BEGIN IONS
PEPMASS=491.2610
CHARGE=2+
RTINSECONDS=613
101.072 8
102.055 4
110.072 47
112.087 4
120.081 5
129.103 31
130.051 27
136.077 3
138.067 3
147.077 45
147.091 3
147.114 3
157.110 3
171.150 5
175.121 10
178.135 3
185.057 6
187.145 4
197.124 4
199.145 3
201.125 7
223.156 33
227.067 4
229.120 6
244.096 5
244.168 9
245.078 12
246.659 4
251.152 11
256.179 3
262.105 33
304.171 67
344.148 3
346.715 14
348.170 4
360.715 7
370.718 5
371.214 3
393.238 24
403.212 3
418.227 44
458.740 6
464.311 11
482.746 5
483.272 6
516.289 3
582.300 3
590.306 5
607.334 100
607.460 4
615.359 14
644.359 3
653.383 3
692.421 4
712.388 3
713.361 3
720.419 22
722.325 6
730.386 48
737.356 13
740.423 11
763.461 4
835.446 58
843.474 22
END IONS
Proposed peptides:
1) RVHVDIDQ - very high
Molecular formula: C41H68N14O14
Precursor error: +3.6 ppm
Intensity explained: 62%
Backbone bonds with an ion: 6 of 7
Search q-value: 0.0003
Protein match: RNA-binding protein KhpA (khpA, A0A8S0WQL9)
Peaks accounted for: 147.077 is y1; 262.105 is y2; 256.179 is b2; 393.238 is b3; 246.659 is b4²⁺; 607.334 is b5; 304.171 is b5²⁺; 720.419 is b6; 360.715 is b6²⁺; 835.446 is b7; 418.227 is b7²⁺; 130.051 is y1-NH3; 244.096 is y2-H2O; 245.078 is y2-NH3; 590.306 is b5-NH3; 692.421 is a6; 482.746 is precursor-NH3²⁺; 201.125 is int(DI-CO); 229.120 is int(DI); 344.148 is int(DID); 101.072 is imm. Q; 110.072 is imm. H; 112.087 is imm. R-NH3
Likely co-fragmented peptide: HIDVLNNR (2+), giving 175.121 is y1; 251.152 is b2; 516.289 is y4; 615.359 is y5; 730.386 is y6; 843.474 is y7

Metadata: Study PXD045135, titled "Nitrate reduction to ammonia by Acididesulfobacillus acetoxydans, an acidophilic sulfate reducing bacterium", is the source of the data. Material from Acididesulfobacillus acetoxydans was analysed. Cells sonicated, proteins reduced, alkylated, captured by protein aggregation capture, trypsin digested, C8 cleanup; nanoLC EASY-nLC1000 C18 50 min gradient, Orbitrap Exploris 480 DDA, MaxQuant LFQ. Sample conditions: strain: DSM 29876; material: cells; medium: anoxic basal medium with glycerol and yeast extract; time: mid-exponential phase; treatment: sulfate as electron acceptor (20 mM sulfate). Enzymatic digestion was performed using trypsin. Fragmentation: HCD; instrument: Orbitrap Exploris 480.